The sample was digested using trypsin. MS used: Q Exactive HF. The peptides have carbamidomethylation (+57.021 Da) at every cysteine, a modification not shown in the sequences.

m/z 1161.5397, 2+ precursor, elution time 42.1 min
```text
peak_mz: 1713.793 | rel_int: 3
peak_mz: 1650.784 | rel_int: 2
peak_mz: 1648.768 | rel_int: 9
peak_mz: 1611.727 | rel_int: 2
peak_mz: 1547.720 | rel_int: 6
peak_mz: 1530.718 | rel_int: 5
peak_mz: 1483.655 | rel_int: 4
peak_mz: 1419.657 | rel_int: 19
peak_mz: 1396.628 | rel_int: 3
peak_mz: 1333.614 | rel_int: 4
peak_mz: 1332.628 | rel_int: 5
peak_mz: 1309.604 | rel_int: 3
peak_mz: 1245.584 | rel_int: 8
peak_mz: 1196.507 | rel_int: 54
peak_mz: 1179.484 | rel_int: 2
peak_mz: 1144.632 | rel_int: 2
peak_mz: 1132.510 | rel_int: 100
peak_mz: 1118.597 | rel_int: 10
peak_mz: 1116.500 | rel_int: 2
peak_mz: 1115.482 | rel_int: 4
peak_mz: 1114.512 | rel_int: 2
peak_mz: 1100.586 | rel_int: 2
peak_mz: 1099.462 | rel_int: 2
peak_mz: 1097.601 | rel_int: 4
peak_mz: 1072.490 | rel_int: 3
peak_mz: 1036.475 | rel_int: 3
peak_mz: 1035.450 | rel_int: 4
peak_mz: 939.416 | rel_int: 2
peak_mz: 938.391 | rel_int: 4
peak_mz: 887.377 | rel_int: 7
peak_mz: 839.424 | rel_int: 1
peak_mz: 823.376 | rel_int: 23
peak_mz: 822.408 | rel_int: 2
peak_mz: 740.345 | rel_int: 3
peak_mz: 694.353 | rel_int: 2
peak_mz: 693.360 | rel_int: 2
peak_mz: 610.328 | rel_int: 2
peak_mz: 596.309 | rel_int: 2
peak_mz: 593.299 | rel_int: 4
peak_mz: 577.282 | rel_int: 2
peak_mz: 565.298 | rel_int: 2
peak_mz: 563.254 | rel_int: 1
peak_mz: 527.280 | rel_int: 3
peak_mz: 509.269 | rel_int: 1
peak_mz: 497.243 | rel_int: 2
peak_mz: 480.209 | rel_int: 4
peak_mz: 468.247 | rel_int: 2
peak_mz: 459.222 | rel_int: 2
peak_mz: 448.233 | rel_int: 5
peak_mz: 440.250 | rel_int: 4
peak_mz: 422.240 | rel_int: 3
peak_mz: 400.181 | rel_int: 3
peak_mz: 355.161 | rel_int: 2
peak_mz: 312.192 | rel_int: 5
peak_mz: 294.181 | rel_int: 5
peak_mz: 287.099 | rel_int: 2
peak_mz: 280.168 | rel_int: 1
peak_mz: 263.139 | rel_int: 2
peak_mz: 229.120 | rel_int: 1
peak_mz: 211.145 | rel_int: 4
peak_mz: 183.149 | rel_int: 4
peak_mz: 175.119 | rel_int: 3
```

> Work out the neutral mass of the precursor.
M = (m/z − 1.00728) × 2 = 2321.065 Da.

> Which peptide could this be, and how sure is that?
1. LDGNPLTQSSLPPDM[+15.9949]YECLR, 99%

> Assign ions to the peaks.
y1 (175.119) | b2 (229.120) | internal DGN (287.099) | internal PLT-H2O (294.181) | internal PLT (312.192) | b4 (400.181) | internal PLTQ (440.250) | y3 (448.233) | b5-NH3 (480.209) | b5 (497.243) | y4 (577.282) | b6-NH3 (593.299) | b6 (610.328) | b7-H2O (693.360) | b7-NH3 (694.353) | y5 (740.345) | b8-NH3 (822.408) | y6-CH4SO (823.376) | b8 (839.424) | y6 (887.377) | y8 (1099.462) | y9-CH4SO (1132.510) | y9-NH3 (1179.484) | y9 (1196.507) | y10 (1309.604) | y11-CH4SO (1332.628) | y11 (1396.628) | y12-CH4SO (1419.657) | y12 (1483.655) | y13-CH4SO (1547.720) | y13 (1611.727) | y14-CH4SO (1648.768)